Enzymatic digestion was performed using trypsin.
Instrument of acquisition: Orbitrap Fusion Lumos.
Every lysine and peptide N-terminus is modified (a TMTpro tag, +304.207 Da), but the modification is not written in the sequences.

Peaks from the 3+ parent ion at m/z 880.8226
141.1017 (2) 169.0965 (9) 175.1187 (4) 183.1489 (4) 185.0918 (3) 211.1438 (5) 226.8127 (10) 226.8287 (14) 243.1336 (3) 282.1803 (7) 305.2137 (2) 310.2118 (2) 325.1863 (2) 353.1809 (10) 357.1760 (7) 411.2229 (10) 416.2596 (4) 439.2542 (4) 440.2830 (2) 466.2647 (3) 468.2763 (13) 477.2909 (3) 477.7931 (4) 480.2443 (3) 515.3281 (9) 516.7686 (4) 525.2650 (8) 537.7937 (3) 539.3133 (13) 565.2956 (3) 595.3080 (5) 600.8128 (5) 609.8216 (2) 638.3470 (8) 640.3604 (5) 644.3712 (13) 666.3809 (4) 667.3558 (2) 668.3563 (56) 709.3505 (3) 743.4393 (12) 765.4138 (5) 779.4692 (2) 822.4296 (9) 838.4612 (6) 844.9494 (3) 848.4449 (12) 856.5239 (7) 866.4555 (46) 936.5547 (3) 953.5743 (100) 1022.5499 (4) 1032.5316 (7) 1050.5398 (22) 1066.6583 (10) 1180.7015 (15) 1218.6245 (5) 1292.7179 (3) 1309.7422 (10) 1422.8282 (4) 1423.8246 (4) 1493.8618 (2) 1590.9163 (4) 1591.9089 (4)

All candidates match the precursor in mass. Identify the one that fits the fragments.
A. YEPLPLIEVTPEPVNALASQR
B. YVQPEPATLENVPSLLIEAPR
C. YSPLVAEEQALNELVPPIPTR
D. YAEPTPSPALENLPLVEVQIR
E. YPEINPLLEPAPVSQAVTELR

D, namely YAEPTPSPALENLPLVEVQIR. Count of matched b and y ions: 2 for A, 2 for B, 3 for C, 21 for D and 2 for E.

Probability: 99%
Annotation: int. PA-CO (141.1017); int. PA (169.0965); y1 (175.1187); int. LP-CO (183.1489); int. PS (185.0918); int. LP (211.1438); int. LE (243.1336); int. PAL (282.1803); tag ion (305.2137); int. PLV (310.2118); int. NLP (325.1863); int. PSPA (353.1809); int. LEN (357.1760); int. PALE (411.2229); y3 (416.2596); int. PLVE (439.2542); a1 (440.2830); int. PSPAL (466.2647); b1 (468.2763); y8^2 (477.2909); y8^2+i (477.7931); int. PTPSP (480.2443); y4 (515.3281); int. PALEN (525.2650); b2 (539.3133); int. PSPALE (595.3080); int. PALENL (638.3470); a3 (640.3604); y5 (644.3712); int. PLVEVQ (666.3809); b3 (668.3563); y6 (743.4393); b4 (765.4138); a5 (838.4612); b5-H2O (848.4449); y7 (856.5239); b5 (866.4555); y8-NH3 (936.5547); y8 (953.5743); a7 (1022.5499); b7-H2O (1032.5316); b7 (1050.5398); y9 (1066.6583); y10 (1180.7015); b9 (1218.6245); y11-NH3 (1292.7179); y11 (1309.7422); y12 (1422.8282); y12+i (1423.8246); y13 (1493.8618); y14 (1590.9163); y14+i (1591.9089)